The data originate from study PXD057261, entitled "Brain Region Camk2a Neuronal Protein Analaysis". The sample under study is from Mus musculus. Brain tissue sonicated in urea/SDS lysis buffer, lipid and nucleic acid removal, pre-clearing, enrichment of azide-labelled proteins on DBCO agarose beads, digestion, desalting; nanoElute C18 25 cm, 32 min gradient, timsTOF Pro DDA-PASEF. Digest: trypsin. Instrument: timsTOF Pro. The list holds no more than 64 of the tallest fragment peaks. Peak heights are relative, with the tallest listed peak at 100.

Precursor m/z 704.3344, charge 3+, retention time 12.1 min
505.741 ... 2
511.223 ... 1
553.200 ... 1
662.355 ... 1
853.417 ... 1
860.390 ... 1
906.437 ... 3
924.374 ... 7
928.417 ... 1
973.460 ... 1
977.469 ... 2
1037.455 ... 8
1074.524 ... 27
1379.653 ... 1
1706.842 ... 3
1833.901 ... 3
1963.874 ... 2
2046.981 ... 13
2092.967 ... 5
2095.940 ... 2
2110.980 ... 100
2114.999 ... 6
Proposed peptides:
1. M[Oxidation]EEFKDQLPADEC[Carbamidomethyl]NKLK - 90%
Mods: oxidation on M1 and carbamidomethylation on C13 | Error: +4.9 ppm | Explained intensity: 79% | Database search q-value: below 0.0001 | From protein: Stress-70 protein, mitochondrial (Hspa9, P38647) | Position in protein: 596-612 | Measured neutral mass: 2109.981 Da | Residues the ladder does not order: M1-E3, K5-Q7, D11-E12, C13-K17
Fragment ions: 662.355 (y5) | 906.437 (y7) | 977.469 (y8) | 1074.524 (y9) | 853.417 (y14(2+)) | 553.200 (b4) | 924.374 (b7) | 1037.455 (b8) | 973.460 (y16-H2O(2+)) | 2110.980 (p)